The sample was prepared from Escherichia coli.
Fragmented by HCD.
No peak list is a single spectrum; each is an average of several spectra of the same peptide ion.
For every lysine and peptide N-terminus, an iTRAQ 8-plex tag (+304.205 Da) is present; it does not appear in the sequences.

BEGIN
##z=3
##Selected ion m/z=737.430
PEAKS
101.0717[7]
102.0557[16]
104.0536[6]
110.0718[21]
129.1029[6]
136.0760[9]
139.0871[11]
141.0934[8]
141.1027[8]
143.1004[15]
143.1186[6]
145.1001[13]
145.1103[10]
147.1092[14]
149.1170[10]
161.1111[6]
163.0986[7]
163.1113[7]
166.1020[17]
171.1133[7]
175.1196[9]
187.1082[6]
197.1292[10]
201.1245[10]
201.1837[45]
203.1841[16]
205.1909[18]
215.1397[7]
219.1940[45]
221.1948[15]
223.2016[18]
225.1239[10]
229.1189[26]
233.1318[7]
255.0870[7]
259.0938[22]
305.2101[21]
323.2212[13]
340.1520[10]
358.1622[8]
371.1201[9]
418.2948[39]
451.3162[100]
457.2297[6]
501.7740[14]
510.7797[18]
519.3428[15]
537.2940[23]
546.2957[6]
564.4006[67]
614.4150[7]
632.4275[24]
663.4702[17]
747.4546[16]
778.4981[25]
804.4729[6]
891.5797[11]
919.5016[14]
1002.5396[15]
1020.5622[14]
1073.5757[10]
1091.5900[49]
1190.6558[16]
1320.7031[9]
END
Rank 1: LTLN(deam)GDTAVELDVLK [0.99]
Molecular formula: C84[13C]14H168N22[15N]2O32
Calculated mass: 2209.2667 Da
Share of listed intensity explained: 53%
Source protein: Citrate synthase (gltA, P0ABH7)
Location: 8-22
Protein's organism: Escherichia coli
Order taken from the database: T7-A8
Ion assignments:
102.0557 immonium E
143.1186 int(AV-CO)
171.1133 int(AV)
197.1292 int(TL-H2O)
201.1245 int(LN(deam)-CO)
215.1397 int(TL)
229.1189 int(LN(deam))
305.2101 intact tag
340.1520 int(ELD-H2O)
358.1622 int(ELD)
418.2948 b1
451.3162 y1
457.2297 int(VELD)
519.3428 b2
564.4006 y2
614.4150 b3-H2O
632.4275 b3
663.4702 y3
747.4546 b4
778.4981 y4
804.4729 b5
891.5797 y5
919.5016 b6
1002.5396 b7-H2O
1073.5757 b8-H2O
1091.5900 b8
1190.6558 b9